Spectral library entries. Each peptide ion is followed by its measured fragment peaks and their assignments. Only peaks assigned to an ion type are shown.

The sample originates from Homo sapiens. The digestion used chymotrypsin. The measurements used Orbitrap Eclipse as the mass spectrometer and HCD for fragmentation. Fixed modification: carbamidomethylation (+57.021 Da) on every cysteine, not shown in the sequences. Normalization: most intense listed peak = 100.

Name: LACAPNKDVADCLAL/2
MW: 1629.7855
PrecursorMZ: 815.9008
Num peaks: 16
132.101 24 y1
133.043 100 Imm-C(cam)
157.133 42 a2
185.128 64 b2
203.138 29 y2
340.199 20 int PNK
345.159 95 b3
347.100 22 int ADC
416.198 33 b4
554.291 20 int PNKDV
578.277 65 b11^2+
625.332 33 int PNKDVA
870.421 40 b8
969.480 59 b9
1040.515 54 b10
1155.545 100 b11
Reliability: 0.99

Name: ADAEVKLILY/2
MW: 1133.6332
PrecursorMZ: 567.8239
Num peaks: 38
136.076 46 Imm-Y
159.076 22 a2
173.092 6 int AE-CO
182.081 100 y1
187.071 42 b2
199.180 8 int LI-CO
201.087 15 int AE
227.175 12 int LI
228.171 9 int VK
230.114 5 a3
258.108 24 b3
295.165 41 y2
300.156 7 int AEV
316.115 11 int DAE
355.271 15 int KLI
359.156 6 a4
369.140 8 b4-H2O
387.151 29 b4
415.183 6 int DAEV
428.250 5 int AEVK
454.339 11 int VKLI
458.224 9 a5
468.210 6 b5-H2O
468.355 28 int KLIL
470.297 8 int EVKL
486.219 30 b5
614.314 13 b6
649.428 16 y5
699.402 7 a7
709.386 26 b7-H2O
727.397 86 b7
748.497 14 y6
812.486 10 a8
822.470 13 b8-H2O
840.481 74 b8
877.538 6 y7
948.578 5 y8
953.564 15 b9
Reliability: 0.99

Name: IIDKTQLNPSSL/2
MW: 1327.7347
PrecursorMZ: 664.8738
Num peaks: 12
132.102 14 y1
199.180 100 a2
201.123 42 y2-H2O
219.134 35 y2
227.175 37 b2
385.212 17 y4-H2O
403.219 75 y4
699.409 25 b6
812.487 26 b7
909.505 26 b8-NH3
926.532 47 b8
1102.569 26 y10
Reliability: 0.99

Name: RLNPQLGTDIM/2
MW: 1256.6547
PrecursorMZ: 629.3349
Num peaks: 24
150.058 11 y1
201.123 13 int DI-CO
226.118 6 int PQ
229.118 5 int DI
256.092 6 int GTD-H2O
263.143 5 y2
274.103 5 int GTD
305.177 7 b5^2+
361.719 3 b6^2+
384.236 21 b3
387.189 7 int LGTD
489.265 3 b9-H2O^2+
609.348 26 b5
612.298 7 int PQLGTD
694.436 9 a6
705.401 2 b6-NH3
722.432 19 b6
779.450 8 b7
852.504 4 a8
880.497 8 b8
977.511 3 b9-H2O
978.502 8 b9-NH3
995.527 100 b9
1108.608 9 b10
Reliability: 0.99